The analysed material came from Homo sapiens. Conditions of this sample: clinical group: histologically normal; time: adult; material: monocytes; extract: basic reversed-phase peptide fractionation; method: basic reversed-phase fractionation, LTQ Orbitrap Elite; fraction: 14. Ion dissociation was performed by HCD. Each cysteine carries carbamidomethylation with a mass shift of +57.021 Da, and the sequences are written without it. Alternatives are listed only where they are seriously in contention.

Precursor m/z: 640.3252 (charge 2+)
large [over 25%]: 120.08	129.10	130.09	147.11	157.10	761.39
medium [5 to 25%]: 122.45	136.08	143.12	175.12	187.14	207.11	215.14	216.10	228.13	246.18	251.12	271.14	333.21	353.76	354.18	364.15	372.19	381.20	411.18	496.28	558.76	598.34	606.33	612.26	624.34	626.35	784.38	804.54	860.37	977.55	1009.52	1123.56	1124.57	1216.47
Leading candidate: (carb)-INTFHQYSVK
Reliability: confident, 99%
Modifications: carbamylation on the N-terminus
Chemical formula: C58H86N16O17
Protein: Protein S100-A9 (S100A9, P06702)
Residues: 16-25
Peak annotations: {"a1": 129.10, "y1": 147.11, "y6": 761.39, "y1-NH3": 130.09, "b1": 157.10, "imm. F": 120.08, "y5": 624.34, "b2": 271.14, "imm. Y": 136.08, "y2": 246.18, "y9 isotope": 1124.57, "b6": 784.38, "y3": 333.21, "b3-H2O": 354.18, "y6++": 381.20, "y8": 1009.52, "y5-H2O": 606.33, "y9": 1123.56, "internal NT": 216.10, "y4": 496.28, "b9-NH3++": 558.76, "b3": 372.19}